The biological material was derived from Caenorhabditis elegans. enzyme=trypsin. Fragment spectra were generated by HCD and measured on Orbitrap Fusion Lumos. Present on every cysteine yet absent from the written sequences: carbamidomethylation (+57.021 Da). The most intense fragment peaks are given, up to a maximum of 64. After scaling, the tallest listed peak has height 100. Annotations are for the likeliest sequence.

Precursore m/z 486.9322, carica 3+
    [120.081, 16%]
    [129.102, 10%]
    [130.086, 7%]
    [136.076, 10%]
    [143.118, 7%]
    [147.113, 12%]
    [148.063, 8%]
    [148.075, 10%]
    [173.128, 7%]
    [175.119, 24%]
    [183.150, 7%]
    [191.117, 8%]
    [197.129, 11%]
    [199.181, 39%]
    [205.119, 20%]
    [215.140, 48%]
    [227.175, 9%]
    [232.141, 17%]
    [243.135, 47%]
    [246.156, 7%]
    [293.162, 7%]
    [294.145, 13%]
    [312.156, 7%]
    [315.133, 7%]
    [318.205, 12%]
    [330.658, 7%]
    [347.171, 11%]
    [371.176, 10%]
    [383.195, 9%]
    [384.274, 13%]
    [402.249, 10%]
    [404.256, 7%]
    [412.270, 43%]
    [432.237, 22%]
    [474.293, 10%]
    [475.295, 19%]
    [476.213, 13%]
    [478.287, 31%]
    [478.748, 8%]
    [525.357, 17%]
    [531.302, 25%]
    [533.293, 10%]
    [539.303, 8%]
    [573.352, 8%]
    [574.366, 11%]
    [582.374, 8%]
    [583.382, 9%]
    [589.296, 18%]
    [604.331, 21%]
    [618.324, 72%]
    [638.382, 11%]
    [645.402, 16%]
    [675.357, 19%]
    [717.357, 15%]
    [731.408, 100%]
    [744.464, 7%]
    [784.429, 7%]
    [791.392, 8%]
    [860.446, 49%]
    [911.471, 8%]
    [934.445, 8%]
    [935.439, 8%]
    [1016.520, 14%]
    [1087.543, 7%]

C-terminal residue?
Arginine, R.

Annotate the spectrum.
175.119 y1; 246.156 y2; 432.237 y3; 531.302 y4; 618.324 y5; 675.357 y6; 934.445 y9; 412.270 b4; 525.357 b5; 582.374 b6; 784.429 b8; 911.471 b10-17; 384.274 a4

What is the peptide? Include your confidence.
RAAIIGSDGSVWAR
Confidence: secure
Other contenders: none close

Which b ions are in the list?
b4, b5, b6 and b8.